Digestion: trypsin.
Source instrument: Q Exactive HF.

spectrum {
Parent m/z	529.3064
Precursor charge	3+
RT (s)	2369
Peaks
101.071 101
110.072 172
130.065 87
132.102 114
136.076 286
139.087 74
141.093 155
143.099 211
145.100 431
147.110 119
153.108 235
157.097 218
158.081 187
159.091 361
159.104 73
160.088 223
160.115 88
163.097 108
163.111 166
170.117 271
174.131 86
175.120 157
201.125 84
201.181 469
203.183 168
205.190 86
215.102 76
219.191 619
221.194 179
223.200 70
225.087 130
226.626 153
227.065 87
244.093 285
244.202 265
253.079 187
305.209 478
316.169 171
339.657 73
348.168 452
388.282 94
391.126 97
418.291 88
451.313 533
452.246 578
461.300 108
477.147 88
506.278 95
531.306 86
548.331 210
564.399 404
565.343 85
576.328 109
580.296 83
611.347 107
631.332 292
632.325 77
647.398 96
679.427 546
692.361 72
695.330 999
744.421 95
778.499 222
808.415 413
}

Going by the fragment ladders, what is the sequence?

Precursor neutral mass is 1584.897 Da (m/z 529.3064, charge state 3+).

y ions: C-terminus first, starting mass water plus a proton (19.018):
y1 132.102: +113.084 = L/I
y2 564.399: +432.297 = K(+304.21)
y3 679.427: +115.028 = D
y4 778.499: +99.072 = V
Subtract the last y ion from the whole peptide (MH+): 807.41 = residues left unassigned

b ladder as read from the N-terminus, with a proton (1.007) as the base:
b1 452.246: +451.239 = M(+15.99) with the terminal +304.21
b3 695.330: +243.084 = perhaps D + Q, or E + N, or G + W (order unknown)
b4 808.415: +113.085 = L/I

What the steps support is [+304.2054]-M[+15.9949]{243.084}LVDK[+304.2054]L; they leave the rest open. Leu and Ile weigh the same, so both are written L.

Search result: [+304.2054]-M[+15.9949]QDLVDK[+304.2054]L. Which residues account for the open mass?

243.084 = QD (calculated 243.086)
Calculated mass 1584.901 Da; observed 1584.897 Da.

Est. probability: 99%
Marked peaks: {"immonium Q": 101.07, "y1": 132.10, "whole tag": 305.21, "b1": 452.25, "y2": 564.40, "b3-CH4SO": 631.33, "internal VDK[+304.2054]": 647.40, "y3": 679.43, "b3": 695.33, "b4-CH4SO": 744.42, "y4": 778.50, "b4": 808.42}